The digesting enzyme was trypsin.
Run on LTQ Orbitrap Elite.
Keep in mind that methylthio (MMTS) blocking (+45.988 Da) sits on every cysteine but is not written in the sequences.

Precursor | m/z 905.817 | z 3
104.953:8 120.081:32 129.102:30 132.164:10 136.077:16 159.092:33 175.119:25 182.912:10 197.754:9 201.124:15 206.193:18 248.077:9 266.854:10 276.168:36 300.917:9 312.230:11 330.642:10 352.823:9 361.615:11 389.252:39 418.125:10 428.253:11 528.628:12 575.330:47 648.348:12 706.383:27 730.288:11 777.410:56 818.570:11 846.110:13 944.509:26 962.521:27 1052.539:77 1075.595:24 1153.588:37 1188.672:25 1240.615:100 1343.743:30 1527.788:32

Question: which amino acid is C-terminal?
Arginine, R.

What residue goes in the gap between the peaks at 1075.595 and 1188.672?
Measured gap 113.077 versus residue mass 113.084: a match to leucine or isoleucine (L/I).

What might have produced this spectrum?
1) KFSVWIGGSILSSLSTFQAMWITR: very high, 99%

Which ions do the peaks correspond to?
1240.615 (y10); 1052.539 (y8); 777.410 (y6); 575.330 (y4); 389.252 (y3); 1153.588 (y9); 276.168 (b2); 159.092 (imm W); 1527.788 (y13); 120.081 (imm F); 962.521 (b9); 706.383 (y5); 944.509 (b9-H2O); 1188.672 (b11); 175.119 (y1); 1075.595 (b10); 201.124 (internal SI); 648.348 (b5)